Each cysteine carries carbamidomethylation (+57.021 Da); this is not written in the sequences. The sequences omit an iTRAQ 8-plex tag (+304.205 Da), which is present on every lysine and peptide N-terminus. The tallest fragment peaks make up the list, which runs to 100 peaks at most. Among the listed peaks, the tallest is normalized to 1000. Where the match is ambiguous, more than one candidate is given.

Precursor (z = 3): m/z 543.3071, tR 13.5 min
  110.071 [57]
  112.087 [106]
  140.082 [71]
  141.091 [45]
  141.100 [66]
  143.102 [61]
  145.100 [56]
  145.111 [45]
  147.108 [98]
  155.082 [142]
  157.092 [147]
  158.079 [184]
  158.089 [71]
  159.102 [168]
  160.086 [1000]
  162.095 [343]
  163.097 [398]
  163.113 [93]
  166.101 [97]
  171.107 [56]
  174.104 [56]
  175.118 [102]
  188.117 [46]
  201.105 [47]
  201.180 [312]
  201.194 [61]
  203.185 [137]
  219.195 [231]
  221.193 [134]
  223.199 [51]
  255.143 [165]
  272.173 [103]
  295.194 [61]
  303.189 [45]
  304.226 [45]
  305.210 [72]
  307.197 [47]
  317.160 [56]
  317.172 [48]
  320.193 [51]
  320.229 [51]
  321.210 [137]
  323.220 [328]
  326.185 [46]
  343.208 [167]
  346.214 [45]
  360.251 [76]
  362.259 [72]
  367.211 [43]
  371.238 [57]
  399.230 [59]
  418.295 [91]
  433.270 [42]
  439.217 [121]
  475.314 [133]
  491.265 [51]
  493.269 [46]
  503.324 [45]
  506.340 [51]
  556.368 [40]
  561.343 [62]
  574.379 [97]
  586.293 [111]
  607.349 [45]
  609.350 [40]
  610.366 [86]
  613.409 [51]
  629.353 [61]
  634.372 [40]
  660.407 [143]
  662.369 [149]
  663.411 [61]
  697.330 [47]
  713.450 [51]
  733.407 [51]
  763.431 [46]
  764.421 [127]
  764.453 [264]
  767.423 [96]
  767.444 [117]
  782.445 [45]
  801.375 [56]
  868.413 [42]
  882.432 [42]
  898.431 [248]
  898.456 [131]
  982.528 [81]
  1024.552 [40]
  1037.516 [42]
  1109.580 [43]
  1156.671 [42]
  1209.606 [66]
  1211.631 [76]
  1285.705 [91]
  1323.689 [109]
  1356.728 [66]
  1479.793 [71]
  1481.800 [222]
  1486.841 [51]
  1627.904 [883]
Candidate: LGVRPSQGGEAPR (confident)
Modified residues: only the fixed ones | Calculated mass: 1626.9109 Da | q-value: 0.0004 | Protein match: Fibronectin (Fn1, P11276)
Assignments: [(1627.904, "prec"), (898.431, "y9"), (343.208, "y3"), (255.143, "y2-NH3"), (475.314, "b2"), (586.293, "y6"), (112.087, "imm. R-NH3"), (272.173, "y2"), (175.118, "y1"), (574.379, "b3"), (1285.705, "b10"), (418.295, "b1"), (305.210, "intact tag"), (158.089, "y1-NH3"), (1356.728, "b11"), (801.375, "y8"), (713.450, "b4-NH3"), (697.330, "y7-NH3"), (326.185, "y3-NH3"), (1156.671, "b9"), (1037.516, "y10-NH3"), (556.368, "b3-H2O")]

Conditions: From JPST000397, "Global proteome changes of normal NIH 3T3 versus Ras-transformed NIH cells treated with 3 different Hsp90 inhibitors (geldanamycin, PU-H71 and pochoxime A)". This one is from Mus musculus. Experimental condition: material: cultured fibroblast cells; time: 24 h treatment; medium: DMEM with 10% fetal bovine serum; mixed in run: normal NIH-3T3 and Ras-transformed NIH-3T3 cells treated with vehicle (DMSO), geldanamycin, PU-H71 or pochoxime A. Digestion: trypsin. Spectra from TripleTOF 5600.